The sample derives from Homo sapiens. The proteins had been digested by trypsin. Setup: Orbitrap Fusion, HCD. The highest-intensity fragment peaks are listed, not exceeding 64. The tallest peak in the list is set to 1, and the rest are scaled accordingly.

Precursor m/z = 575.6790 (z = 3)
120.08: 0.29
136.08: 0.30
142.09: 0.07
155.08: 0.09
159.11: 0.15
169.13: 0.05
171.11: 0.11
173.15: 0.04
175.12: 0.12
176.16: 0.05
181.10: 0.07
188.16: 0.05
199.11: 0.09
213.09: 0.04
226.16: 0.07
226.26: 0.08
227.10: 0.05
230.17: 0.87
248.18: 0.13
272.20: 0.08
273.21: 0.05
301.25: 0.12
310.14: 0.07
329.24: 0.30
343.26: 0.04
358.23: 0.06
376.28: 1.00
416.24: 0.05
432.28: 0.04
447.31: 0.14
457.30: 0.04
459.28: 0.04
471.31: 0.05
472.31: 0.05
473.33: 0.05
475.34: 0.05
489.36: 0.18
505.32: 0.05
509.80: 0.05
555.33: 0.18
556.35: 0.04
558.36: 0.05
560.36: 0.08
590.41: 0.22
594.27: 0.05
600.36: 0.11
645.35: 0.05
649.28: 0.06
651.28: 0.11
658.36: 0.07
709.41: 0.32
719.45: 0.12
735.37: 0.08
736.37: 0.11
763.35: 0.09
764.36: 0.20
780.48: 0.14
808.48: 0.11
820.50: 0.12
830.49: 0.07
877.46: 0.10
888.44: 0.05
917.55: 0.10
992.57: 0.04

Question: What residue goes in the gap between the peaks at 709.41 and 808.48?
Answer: A difference of 99.07 is observed; it matches valine (V), residue mass 99.07.

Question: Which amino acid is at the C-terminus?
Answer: Lysine, symbol K.

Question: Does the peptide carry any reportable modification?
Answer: Yes, this peptide has a TMT 6/10/11-plex tag on the N-terminus and a TMT 6/10/11-plex tag on K12.

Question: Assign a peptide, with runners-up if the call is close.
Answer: [TMT6plex]-VPEPGVPTETIK[TMT6plex]
Probability: 99%

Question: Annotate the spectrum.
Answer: 230.17: cleaved tag, 301.25: a_1, 329.24: b_1, 376.28: y_1, 459.28: y_6++, 489.36: y_2, 555.33: b_3, 590.41: y_3, 709.41: b_5, 719.45: y_4, 780.48: a_6, 808.48: b_6, 820.50: y_5, 917.55: y_6